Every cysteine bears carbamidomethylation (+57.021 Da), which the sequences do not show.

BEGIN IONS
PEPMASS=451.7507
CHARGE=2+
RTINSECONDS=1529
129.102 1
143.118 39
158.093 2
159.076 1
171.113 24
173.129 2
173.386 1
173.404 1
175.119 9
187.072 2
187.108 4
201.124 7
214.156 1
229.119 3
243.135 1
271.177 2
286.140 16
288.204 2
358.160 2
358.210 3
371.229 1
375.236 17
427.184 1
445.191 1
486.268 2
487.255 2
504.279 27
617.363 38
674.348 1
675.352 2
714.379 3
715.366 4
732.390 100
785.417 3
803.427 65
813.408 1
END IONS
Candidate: VADLQ(+0.98)SLR - confident
Chemical formula: C38H67N11O14; Calculated mass: 901.4869 Da; Error: -0.1 ppm; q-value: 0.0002; Taxon: Ferrimicrobium acidiphilum; Order not fixed by the main ion series: none
Peak annotations: 143.12 -> a2, 158.09 -> y1-NH3, 159.08 -> internal AD-CO, 171.11 -> b2, 173.13 -> internal SL-CO, 175.12 -> y1, 187.07 -> internal AD, 201.12 -> internal SL, 229.12 -> internal DL, 243.14 -> internal LQ(+0.98), 271.18 -> y2-NH3, 286.14 -> b3, 288.20 -> y2, 358.16 -> internal DLQ(+0.98), 358.21 -> y3-NH3, 375.24 -> y3, 445.19 -> internal DLQ(+0.98)S, 486.27 -> y4-H2O, 487.26 -> y4-NH3, 504.28 -> y4, 617.36 -> y5, 714.38 -> y6-H2O, 715.37 -> y6-NH3, 732.39 -> y6, 785.42 -> y7-H2O, 803.43 -> y7

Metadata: Derived from Ferrimicrobium acidiphilum DSM 19497. Sample conditions: run type: fraction series; strain: DSM 19497; material: cells; fraction: basic reverse phase fraction 06. Proteins were cut into peptides with trypsin. Recorded with HCD fragmentation (instrument: Orbitrap Fusion).